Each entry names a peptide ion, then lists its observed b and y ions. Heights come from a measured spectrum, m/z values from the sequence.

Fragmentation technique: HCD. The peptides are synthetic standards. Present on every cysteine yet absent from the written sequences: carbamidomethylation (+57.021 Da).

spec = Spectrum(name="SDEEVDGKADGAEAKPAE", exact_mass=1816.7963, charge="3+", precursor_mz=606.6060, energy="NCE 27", Mz=np.array([148.0604, 203.0663, 219.0975, 316.1503, 332.1089, 386.6954, 444.2453, 461.1514, 515.2824, 523.7173, 543.7749, 552.2280, 560.2198, 572.2856, 629.7991, 644.3250, 675.2468, 679.3333, 715.3621, 743.8546, 772.3835, 800.3603, 808.3759, 835.8788, 865.8894, 887.4105, 931.4003, 958.4476, 1046.4272, 1103.4487, 1143.5641]), rel=np.array([50, 509, 20, 460, 320, 10, 70, 300, 210, 10, 50, 10, 80, 390, 999, 200, 30, 969, 50, 569, 110, 30, 519, 20, 70, 70, 20, 90, 20, 20, 10]), assignment=["y1", "b2", "y2", "y3", "b3", "y8++", "y4", "b4", "y5", "b10++", "y11++", "b11++", "b5", "y12++", "y13++", "y6", "b6", "y14++", "y7", "y15++", "y8", "b16++", "y16++", "b17++", "y17++", "y9", "b9", "y10", "b10", "b11", "y12"])

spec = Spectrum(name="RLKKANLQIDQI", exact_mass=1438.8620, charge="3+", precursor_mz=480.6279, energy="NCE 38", Mz=np.array([132.1019, 260.1605, 263.6948, 270.1924, 299.2134, 356.2348, 398.2874, 412.7769, 476.8062, 526.3824, 533.3482, 590.8617, 597.4195, 654.8909, 711.4624, 824.5465, 952.6050, 1180.7161]), rel=np.array([500, 30, 30, 70, 40, 90, 150, 539, 999, 140, 230, 260, 90, 30, 180, 160, 130, 30]), assignment=["y1", "y2", "b4++", "b2", "b5++", "b6++", "b3", "b7++", "b8++", "b4", "b9++", "b10++", "b5", "b11++", "b6", "b7", "b8", "b10"])

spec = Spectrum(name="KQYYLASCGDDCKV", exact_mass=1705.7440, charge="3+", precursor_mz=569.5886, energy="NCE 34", Mz=np.array([118.0863, 136.0755, 246.1812, 257.1608, 318.6365, 347.1472, 348.6894, 384.2080, 406.2119, 420.2242, 427.1626, 427.7240, 470.6786, 506.1971, 521.2388, 583.2875, 636.2657, 693.2872, 696.3715, 767.4086, 853.3179, 854.4407, 940.3499, 1011.3870]), rel=np.array([124, 412, 340, 124, 21, 21, 72, 51, 587, 268, 278, 41, 72, 10, 309, 978, 185, 999, 896, 463, 330, 62, 381, 113]), assignment=["y1", "immonium Y", "y2", "b2", "y5++", "y6++", "b5++", "b6++", "y3", "b3", "y7++", "b7++", "y8++", "y9++", "y4", "b4", "y5", "y6", "b5", "b6", "y7", "b7", "y8", "y9"])

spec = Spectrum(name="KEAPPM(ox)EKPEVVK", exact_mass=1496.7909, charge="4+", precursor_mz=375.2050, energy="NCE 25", Mz=np.array([147.1128, 213.6210, 246.1812, 258.1448, 262.1474, 286.1761, 329.1819, 335.6651, 345.2496, 350.2236, 358.1951, 390.5460, 414.7449, 426.2347, 474.2922, 488.2626, 523.2875, 536.7890, 571.3450, 577.2816, 585.3154, 626.8157, 699.4399, 799.3655, 828.4825, 975.5179]), rel=np.array([280, 50, 160, 50, 110, 70, 999, 20, 90, 60, 80, 180, 120, 699, 30, 809, 20, 879, 460, 40, 70, 20, 70, 20, 90, 20]), assignment=["y1", "b4++", "y2", "b2", "b5++", "y5++", "b3", "b6++", "y3", "y6++", "y9+++", "y10+++", "y7++", "b4", "y4", "y8++", "b5", "y9++", "y5", "b10++", "y10++", "b11++", "y6", "b7", "y7", "y8"])

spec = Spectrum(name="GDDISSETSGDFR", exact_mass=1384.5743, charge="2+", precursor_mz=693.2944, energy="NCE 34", Mz=np.array([173.0557, 175.1190, 288.0826, 322.1874, 401.1667, 437.2143, 488.1987, 494.2358, 581.2678, 682.3155, 811.3581, 898.3901, 985.4221, 1098.5062, 1213.5331]), rel=np.array([210, 110, 859, 859, 40, 10, 40, 70, 140, 320, 170, 420, 999, 50, 10]), assignment=["b2", "y1", "b3", "y2", "b4", "y3", "b5", "y4", "y5", "y6", "y7", "y8", "y9", "y10", "y11"])

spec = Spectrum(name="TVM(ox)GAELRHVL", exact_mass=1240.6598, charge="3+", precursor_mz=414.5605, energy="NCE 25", Mz=np.array([132.1019, 201.1234, 231.1703, 319.2108, 348.1588, 419.2507, 447.7614, 506.2556, 521.2791, 524.3303, 555.7899, 570.8134, 637.4144, 766.4570, 837.4941, 894.5156]), rel=np.array([20, 160, 40, 50, 10, 10, 180, 50, 999, 20, 10, 110, 30, 40, 20, 40]), assignment=["y1", "b2", "y2", "y5++", "b3", "y7++", "y8++", "b9++", "y9++", "y4", "b10++", "y10++", "y5", "y6", "y7", "y8"])

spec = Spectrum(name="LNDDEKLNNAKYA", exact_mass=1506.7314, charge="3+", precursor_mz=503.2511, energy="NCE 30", Mz=np.array([228.1343, 253.1183, 343.1612, 381.2133, 452.2504, 461.2613, 525.7825, 566.2933, 583.2960, 640.8095, 680.3362, 697.8309, 715.3257, 793.4203, 921.5153]), rel=np.array([544, 677, 67, 233, 166, 200, 222, 144, 333, 699, 211, 999, 122, 155, 89]), assignment=["b2", "y2", "b3", "y3", "y4", "y8++", "y9++", "y5", "y10++", "y11++", "y6", "y12++", "b6", "y7", "y8"])

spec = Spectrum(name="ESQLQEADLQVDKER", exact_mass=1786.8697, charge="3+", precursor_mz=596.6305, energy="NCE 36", Mz=np.array([175.1190, 216.6319, 217.0819, 274.1454, 304.1616, 323.6796, 345.1405, 387.7089, 432.2565, 444.2509, 458.2245, 501.7644, 537.2829, 547.2834, 601.8042, 646.3519, 665.8335, 722.3755, 774.4105, 887.4945, 1002.5214, 1073.5586, 1202.6012, 1330.6598]), rel=np.array([330, 21, 53, 21, 149, 32, 149, 96, 712, 372, 32, 223, 351, 680, 351, 999, 138, 138, 680, 457, 351, 351, 255, 32]), assignment=["y1", "y3++", "b2", "y4++", "y2", "y5++", "b3", "y6++", "y3", "y7++", "b4", "y8++", "y9++", "y4", "y10++", "y5", "y11++", "y12++", "y6", "y7", "y8", "y9", "y10", "y11"])